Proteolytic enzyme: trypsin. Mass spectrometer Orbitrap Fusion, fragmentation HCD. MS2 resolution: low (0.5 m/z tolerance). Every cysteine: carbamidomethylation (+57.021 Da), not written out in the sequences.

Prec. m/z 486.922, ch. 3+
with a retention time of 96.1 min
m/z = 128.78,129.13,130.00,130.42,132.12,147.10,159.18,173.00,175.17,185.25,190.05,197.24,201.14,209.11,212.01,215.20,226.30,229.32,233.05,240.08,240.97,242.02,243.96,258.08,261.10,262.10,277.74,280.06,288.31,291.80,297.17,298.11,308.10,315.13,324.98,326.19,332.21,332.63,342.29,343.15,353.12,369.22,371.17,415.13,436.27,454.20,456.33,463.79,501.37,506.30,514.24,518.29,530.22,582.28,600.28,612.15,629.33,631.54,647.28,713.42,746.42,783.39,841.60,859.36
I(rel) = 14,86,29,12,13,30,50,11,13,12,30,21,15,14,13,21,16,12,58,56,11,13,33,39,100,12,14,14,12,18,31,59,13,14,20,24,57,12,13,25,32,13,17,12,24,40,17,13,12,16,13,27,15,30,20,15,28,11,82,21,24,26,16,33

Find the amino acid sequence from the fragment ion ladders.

For the precursor at m/z 486.922 in charge state 3+, the neutral mass is 1457.744 Da.

y ladder (C-terminus first), start = water + proton (19.018):
y1 147.10: +128.08 = K/Q
y2 261.10: +114.00 = N
y3 332.21: +71.11 = A
y4 518.29: +186.08 = W
y5 647.28: +128.99 = E
y6 746.42: +99.14 = V
y7 859.36: +112.94 = L/I
How far from the last y ion to MH+? 599.39 = residues not identified by this step

b series, reading in from the N-terminus, initial value a proton (1.007):
b2 258.08: +257.07 = maybe A + W, or C(+57.02) + P, or E + K/Q, or R + T; order not shown
b3 371.17: +113.09 = L/I
b5 600.28: +229.11 = maybe D + N, or K/Q + T; order not shown
b6 713.42: +113.14 = L/I

Partial sequence: {257.07}L{229.11}LVEWAN(K/Q). Mass does not tell L from I, so L stands for either.

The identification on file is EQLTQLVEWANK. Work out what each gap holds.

Gap 257.07 -> EQ (257.101)
Gap 229.11 -> TQ (229.106)
The peptide's calculated mass is 1457.751 Da.

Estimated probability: 99%
Assigned peaks: y2 = 261.10, y1-H2O = 129.13, y5 = 647.28, y3 = 332.21, b2-H2O = 240.08, imm W = 159.18, b4-H2O = 454.20, b2 = 258.08, y7 = 859.36, y1 = 147.10, b5-H2O = 582.28, y5-H2O = 629.33, y4 = 518.29, a3 = 343.15, y6 = 746.42, b6 = 713.42, b5 = 600.28, b3 = 371.17, y3-NH3 = 315.13